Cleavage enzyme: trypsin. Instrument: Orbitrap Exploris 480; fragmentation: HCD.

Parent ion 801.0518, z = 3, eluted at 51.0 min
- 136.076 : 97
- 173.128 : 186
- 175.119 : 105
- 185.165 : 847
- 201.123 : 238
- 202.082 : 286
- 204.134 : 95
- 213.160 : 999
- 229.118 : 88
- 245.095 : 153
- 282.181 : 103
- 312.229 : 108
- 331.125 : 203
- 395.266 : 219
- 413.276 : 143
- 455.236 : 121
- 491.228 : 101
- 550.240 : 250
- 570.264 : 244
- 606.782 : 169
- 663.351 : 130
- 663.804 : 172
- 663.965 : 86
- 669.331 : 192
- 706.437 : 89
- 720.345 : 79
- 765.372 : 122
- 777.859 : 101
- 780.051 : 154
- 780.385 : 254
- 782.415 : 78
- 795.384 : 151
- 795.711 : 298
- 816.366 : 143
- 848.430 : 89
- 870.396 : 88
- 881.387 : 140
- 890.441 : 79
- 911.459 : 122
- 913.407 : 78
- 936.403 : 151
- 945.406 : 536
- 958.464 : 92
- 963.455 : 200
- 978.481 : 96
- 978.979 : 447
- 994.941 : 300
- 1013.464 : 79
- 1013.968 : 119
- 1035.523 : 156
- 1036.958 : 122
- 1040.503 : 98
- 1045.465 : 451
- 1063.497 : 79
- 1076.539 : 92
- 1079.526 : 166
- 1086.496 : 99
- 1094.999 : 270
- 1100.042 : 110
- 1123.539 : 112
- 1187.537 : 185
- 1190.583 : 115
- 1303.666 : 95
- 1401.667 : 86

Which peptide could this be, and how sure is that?
VLVTVEEDDTIM[+15.9949]EELVDNHGK (0.99)

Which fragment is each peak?
204.134 is y2; 455.236 is y4; 570.264 is y5; 669.331 is y6; 782.415 is y7; 911.459 is y8; 1040.503 is y9; 1187.537 is y10; 1401.667 is y12; 816.366 is y14++; 945.406 is y16++; 994.941 is y17++; 1045.465 is y18++; 1094.999 is y19++; 213.160 is b2; 312.229 is b3; 413.276 is b4; 1123.539 is y10-CH4SO; 913.407 is y16-CH4SO++; 936.403 is y16-H2O++; 1013.464 is y18-CH4SO++; 1036.958 is y18-NH3++; 1086.496 is y19-NH3++; 395.266 is b4-H2O; 185.165 is a2; 795.384 is precursor-NH3+++; 173.128 is internal VT-CO; 201.123 is internal VT; 229.118 is internal VE; 1013.968 is y18-CH4SO++ M+1

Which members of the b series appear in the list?
b2, b3 and b4.

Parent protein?
N-acetylneuraminate-9-phosphate synthase (NANS, Q9NR45), residues 335 to 355.

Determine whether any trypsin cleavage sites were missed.
Count: 0.

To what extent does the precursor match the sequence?
Error -1.3 ppm vs. calculated m/z 801.0528.